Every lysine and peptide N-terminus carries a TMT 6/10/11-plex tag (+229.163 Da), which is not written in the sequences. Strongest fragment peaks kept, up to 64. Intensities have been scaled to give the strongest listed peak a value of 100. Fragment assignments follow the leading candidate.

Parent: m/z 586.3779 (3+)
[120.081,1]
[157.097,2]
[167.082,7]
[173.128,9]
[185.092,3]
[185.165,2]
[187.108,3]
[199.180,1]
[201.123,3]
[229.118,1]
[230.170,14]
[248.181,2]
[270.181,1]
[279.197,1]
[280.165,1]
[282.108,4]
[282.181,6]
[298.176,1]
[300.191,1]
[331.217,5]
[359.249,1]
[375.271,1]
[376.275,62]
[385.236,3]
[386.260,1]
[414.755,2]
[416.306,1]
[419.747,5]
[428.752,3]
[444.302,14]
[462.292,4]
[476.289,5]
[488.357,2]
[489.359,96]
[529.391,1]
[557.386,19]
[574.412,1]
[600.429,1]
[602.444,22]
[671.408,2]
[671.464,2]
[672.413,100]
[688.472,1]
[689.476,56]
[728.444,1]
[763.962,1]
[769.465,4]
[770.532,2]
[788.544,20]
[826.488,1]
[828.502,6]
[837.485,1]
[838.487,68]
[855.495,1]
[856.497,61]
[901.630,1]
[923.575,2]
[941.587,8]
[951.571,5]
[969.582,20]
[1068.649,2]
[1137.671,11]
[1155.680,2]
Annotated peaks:
376.275,y(1)
489.359,y(2)
602.444,y(3)
689.476,y(4)
788.544,y(5)
901.630,y(6)
331.217,b(1)
444.302,b(2)
557.386,b(3)
672.413,b(4)
769.465,b(5)
856.497,b(6)
969.582,b(7)
1068.649,b(8)
1155.680,b(9)
359.249,y(1)-NH3
671.464,y(4)-H2O
770.532,y(5)-H2O
386.260,y(5)-NH3 2+
838.487,b(6)-H2O
951.571,b(7)-H2O
1137.671,b(9)-H2O
416.306,a(2)
529.391,a(3)
828.502,a(6)
941.587,a(7)
157.097,PS-CO internal
167.082,PS-H2O internal
173.128,SI-CO internal
185.092,PS internal
187.108,VS internal
201.123,SI internal
229.118,LD internal
280.165,PSI-H2O internal
282.181,SIV-H2O internal
298.176,PSI internal
300.191,SIV internal
230.170,cleaved tag
Leading candidate: TLLDPSIVSILK
P(correct): 99%
Mods: only the fixed ones
Chemical formula: C76[13C]8H147N15[15N]2O22
Calculated mass: 1756.1116 Da
Intensity explained: 93%
Cleavages seen: 11 of 11
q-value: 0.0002
Protein match: Probable protein phosphatase CG10417 (CG10417, Q7K4Q5)
Location: 101-112
Observed mass: 1756.112 Da
Order not shown by the fragments: none

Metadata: The biological source of the sample is Drosophila melanogaster. Experimental condition: run type: fraction series; strain: w1118; material: thorax (skeletal muscle), male; mixed conditions: age 1 week and 8 weeks; fraction: 15. For digestion, trypsin was used. How were the spectra acquired? On Orbitrap Fusion, using HCD.